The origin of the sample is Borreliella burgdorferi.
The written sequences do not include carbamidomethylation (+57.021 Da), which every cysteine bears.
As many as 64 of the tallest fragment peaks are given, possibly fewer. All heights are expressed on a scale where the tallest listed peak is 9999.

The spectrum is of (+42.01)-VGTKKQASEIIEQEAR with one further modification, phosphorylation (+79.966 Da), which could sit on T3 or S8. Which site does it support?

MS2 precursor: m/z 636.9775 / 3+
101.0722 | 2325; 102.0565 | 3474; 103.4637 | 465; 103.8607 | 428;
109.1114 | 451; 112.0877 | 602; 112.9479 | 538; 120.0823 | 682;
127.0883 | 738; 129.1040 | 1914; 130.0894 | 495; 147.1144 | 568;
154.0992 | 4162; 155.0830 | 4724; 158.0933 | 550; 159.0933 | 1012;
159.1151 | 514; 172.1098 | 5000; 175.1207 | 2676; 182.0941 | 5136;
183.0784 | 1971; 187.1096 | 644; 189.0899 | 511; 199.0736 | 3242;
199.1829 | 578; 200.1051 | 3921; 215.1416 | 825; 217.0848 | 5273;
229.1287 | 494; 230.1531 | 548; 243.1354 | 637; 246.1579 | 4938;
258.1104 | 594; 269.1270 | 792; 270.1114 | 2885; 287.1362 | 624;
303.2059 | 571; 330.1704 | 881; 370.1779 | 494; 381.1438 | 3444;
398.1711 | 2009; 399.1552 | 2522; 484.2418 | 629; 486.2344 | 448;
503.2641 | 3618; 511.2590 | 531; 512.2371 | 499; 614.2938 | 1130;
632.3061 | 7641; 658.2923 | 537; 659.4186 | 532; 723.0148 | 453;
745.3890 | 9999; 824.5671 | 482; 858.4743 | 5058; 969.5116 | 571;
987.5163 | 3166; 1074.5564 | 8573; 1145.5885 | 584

Site assignment: T3 ((+42.01)-VGT(+79.97)KKQASEIIEQEAR). Localization to T3 is in line with y_9+ at 1074.5564 and y_10+ at 1145.5885; localization to S8 is not.

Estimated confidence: 95%
Annotation: y_6+ (745.3890); y_9+ (1074.5564); y_5+ (632.3061); internal-SE (217.0848); y_7+ (858.4743); internal-QA-CO (172.1098); y_2+ (246.1579); internal-QA (200.1051); y_4+ (503.2641); immonium E (102.0565); internal-SE-H2O (199.0736); y_8+ (987.5163); y_1+ (175.1207); immonium Q (101.0722); y_5-H2O+ (614.2938); internal-SEI (330.1704); internal-EI-CO (215.1416); internal-QAS-H2O (269.1270); internal-EI (243.1354); internal-QAS (287.1362); immonium R-NH3 (112.0877); internal-EQ (258.1104); y_10+ (1145.5885); y_8-H2O+ (969.5116); y_1-NH3+ (158.0933); internal-SE-CO (189.0899); y_2-NH3+ (229.1287); y_4-NH3+ (486.2344)